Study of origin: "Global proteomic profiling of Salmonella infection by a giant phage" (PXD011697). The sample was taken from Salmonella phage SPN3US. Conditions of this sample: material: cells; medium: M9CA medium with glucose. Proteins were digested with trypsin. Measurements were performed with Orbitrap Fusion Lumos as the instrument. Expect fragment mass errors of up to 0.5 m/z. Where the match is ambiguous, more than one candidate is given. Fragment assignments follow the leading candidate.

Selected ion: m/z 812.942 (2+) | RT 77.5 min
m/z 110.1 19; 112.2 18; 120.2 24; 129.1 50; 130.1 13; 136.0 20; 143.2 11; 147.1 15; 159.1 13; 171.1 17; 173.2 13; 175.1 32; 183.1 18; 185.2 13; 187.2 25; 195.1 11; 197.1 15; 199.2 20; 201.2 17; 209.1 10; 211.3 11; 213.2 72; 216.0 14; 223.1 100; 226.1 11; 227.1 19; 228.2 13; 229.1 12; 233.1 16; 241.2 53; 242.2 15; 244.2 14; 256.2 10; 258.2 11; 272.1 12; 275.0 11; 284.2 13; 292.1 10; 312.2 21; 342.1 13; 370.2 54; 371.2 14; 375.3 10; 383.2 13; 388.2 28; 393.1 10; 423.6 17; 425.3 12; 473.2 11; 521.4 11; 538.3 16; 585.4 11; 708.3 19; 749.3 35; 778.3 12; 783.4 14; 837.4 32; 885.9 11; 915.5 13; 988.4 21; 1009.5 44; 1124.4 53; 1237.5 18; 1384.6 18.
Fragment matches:
  223.1 b2-H2O
  213.2 a2
  370.2 b3-H2O
  241.2 b2
  1124.4 y10
  1009.5 y9
  837.4 y7
  175.1 y1
  388.2 b3
  120.2 imm(F)
  312.2 y2
  110.1 imm(H)
  708.3 y6
  1237.5 y11
  112.2 a1
  1384.6 y12
  538.3 y4
  371.2 b3-H2O isotope
  425.3 y3
  473.2 a4
Proposed peptide: [Delta:H(2)C(2)]-ITFIDGDEGILLHR, 80%